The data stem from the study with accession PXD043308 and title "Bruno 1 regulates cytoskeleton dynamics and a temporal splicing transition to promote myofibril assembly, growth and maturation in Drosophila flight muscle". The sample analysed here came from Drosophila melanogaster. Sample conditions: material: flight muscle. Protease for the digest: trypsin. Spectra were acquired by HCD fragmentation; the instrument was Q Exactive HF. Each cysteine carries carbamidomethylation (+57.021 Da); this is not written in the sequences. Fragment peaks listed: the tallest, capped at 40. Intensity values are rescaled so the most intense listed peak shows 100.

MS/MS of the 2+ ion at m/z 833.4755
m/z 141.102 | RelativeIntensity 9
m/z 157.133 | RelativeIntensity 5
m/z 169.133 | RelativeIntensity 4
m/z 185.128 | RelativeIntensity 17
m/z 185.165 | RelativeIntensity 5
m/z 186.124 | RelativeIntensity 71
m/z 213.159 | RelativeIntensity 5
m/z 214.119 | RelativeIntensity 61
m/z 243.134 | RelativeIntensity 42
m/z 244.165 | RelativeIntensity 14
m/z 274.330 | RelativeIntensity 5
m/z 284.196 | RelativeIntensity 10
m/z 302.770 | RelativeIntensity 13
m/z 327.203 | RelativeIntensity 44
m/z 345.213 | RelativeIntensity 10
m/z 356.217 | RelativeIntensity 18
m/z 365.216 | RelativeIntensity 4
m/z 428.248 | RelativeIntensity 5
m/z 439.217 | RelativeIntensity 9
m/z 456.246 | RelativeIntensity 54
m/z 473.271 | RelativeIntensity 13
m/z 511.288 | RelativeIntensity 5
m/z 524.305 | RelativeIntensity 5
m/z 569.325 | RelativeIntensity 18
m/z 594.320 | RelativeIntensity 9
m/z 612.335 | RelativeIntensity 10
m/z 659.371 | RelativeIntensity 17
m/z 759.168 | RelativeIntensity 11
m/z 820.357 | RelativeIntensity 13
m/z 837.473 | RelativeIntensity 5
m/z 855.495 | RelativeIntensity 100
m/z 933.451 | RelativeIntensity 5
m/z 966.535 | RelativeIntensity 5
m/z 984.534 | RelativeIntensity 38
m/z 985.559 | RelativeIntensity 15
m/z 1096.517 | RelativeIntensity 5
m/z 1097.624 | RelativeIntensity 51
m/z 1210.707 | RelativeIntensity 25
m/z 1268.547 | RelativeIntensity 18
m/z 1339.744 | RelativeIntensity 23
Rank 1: NVLEILEPVSVQTPK (prob. 0.99)
PTMs: none
Chemical formula: C75H128N18O24
Calculated mass: 1664.9349 Da
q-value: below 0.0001
Stretches of unproven order: N1-V2, P8-V9, S10-V11, P14-K15
Peak labels: 855.495 y8 | 186.124 a2 | 214.119 b2 | 456.246 b4 | 1097.624 y10 | 327.203 b3 | 243.134 internal LE | 984.534 y9 | 1210.707 y11 | 1339.744 y12 | 569.325 b5 | 356.217 internal LEI | 659.371 y6 | 244.165 y2 | 473.271 y4 | 345.213 y3 | 612.335 internal PVSVQT | 439.217 b4-NH3 | 511.288 internal PVSVQ | 966.535 y9-H2O | 185.165 internal VL-CO | 213.159 internal VL | 428.248 y8^2 | 837.473 y8-H2O